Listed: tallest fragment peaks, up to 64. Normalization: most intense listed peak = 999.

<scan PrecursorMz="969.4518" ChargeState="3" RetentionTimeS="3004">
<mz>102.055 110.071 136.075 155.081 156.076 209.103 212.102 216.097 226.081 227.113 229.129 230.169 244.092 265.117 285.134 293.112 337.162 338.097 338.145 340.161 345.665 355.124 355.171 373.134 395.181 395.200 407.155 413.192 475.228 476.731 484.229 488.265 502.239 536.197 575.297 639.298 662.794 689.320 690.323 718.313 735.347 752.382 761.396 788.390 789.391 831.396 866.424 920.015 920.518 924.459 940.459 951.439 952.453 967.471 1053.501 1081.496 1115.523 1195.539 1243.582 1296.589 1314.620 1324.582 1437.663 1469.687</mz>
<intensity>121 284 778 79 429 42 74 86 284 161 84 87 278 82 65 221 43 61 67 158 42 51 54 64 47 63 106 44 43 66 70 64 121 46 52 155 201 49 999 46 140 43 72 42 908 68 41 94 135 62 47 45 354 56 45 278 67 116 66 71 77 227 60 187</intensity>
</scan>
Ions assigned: 102.055 -> Imm-E, 110.071 -> Imm-H, 136.075 -> Imm-Y, 155.081 -> int(PG), 156.076 -> y1, 209.103 -> y2-H2O, 212.102 -> int(PGG), 216.097 -> int(TN), 226.081 -> int(EN-H2O), 227.113 -> y2, 230.169 -> intact tag, 244.092 -> int(EN), 265.117 -> int(YT), 285.134 -> int(HF), 293.112 -> int(YE), 337.162 -> y3-H2O, 338.145 -> y3-NH3, 340.161 -> int(PGGQ), 355.124 -> int(ENE-H2O), 355.171 -> y3, 373.134 -> int(ENE), 407.155 -> int(YEN), 413.192 -> int(HFQ), 484.229 -> y4-H2O, 488.265 -> b3, 502.239 -> y4, 536.197 -> int(YENE), 575.297 -> b4, 639.298 -> y5, 690.323 -> b5, 735.347 -> y13^2, 752.382 -> y6, 761.396 -> a6, 789.391 -> b6, 866.424 -> y7, 924.459 -> a7, 952.453 -> b7, 967.471 -> y8, 1053.501 -> a8, 1081.496 -> b8, 1195.539 -> b9, 1296.589 -> a10, 1324.582 -> b10, 1437.663 -> b11, 1469.687 -> y13
Candidates:
#1 [TMT6plex]-SGNSDVYENEIPGGQYTNLHFQAH	99%
PTMs: a TMT 6/10/11-plex tag on the N-terminus
Monoisotopic mass: 2905.3470 Da
Intensity explained: 85%
Bond coverage: 17 of 23
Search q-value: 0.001
Cleavage: one end was not made by the enzyme
Stretches of unproven order: S1-N3, P12-Y16

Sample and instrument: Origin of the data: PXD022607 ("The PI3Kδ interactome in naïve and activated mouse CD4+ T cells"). The sample was obtained from Mus musculus. The proteins were cleaved with trypsin. Run on Q Exactive Plus, fragmented with HCD.